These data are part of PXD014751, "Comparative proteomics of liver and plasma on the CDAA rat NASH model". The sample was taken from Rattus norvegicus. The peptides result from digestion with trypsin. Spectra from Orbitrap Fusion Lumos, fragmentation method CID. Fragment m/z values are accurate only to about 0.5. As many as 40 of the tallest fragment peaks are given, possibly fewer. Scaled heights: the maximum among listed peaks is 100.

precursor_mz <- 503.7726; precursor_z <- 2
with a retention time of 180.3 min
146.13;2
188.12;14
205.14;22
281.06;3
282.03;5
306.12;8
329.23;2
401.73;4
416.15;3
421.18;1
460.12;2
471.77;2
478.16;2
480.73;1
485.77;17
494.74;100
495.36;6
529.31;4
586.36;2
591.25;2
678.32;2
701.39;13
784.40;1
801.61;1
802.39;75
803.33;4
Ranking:
#1 [TMT6plex]-VSLGDTW: 0.99
Modified residues: a TMT 6/10/11-plex tag on the N-terminus
Molecular formula: C43[13C]4H72N9[15N]O14
Intensity explained: 85%
Backbone bonds with an ion: 6 of 6
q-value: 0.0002
Protein: Acyl-coenzyme A oxidase (Acox2, A6K0B3)
Taxon: Rattus norvegicus
Observed mass: 1005.531 Da
Cleavage: one end was not made by the enzyme
Annotated peaks: 494.74 -> prec-H2O^2, 802.39 -> b(6), 205.14 -> y(1), 188.12 -> y(1)-NH3, 701.39 -> b(5), 306.12 -> y(2), 529.31 -> b(3), 803.33 -> b(6) M+1, 416.15 -> b(2), 478.16 -> y(4), 678.32 -> y(6), 329.23 -> b(1), 586.36 -> b(4), 421.18 -> y(3), 784.40 -> b(6)-H2O